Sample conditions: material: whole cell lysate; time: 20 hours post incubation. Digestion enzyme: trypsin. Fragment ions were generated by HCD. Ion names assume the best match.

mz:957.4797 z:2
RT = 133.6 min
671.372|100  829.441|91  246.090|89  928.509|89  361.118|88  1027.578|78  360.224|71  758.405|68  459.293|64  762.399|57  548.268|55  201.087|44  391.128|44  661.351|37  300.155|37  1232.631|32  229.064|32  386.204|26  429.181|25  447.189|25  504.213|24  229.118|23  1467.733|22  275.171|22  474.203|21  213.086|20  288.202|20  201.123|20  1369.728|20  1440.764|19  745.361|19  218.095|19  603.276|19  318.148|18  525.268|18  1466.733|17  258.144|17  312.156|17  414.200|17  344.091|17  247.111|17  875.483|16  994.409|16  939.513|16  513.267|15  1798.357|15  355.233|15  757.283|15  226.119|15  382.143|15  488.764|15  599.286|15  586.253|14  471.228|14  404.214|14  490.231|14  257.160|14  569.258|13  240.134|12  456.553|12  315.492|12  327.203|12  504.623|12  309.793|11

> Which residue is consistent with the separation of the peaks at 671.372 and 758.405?
The observed gap, 87.033, agrees with the residue mass of serine (S), 87.032.

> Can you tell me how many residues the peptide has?
19 residues.

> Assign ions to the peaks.
360.224	y4
459.293	y5
671.372	y7
758.405	y8
829.441	y9
928.509	y10
1027.578	y11
1369.728	y14
1440.764	y15
246.090	b2
361.118	b3
474.203	b4
229.064	b2-NH3
344.091	b3-NH3
757.283	b7-NH3
218.095	a2
201.123	internal DI-CO
213.086	internal PD
229.118	internal DI
240.134	internal VAS-H2O
258.144	internal VAS
312.156	internal PDV
327.203	internal NLV
414.200	internal IADN
525.268	internal PDVGGV

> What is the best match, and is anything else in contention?
NMDIADNLVVASPDVGGVK (prob. 0.90)
Likely also present: AEVM(+15.99)AYEDLITLGSEQK (2+, m/z 956.96): b2 201.087, y2 275.171, b3 300.155, y3 404.214, b4 447.189, y5 548.268, y6 661.351, y7 762.399, y8 875.483, y11 1232.631, y13 1466.733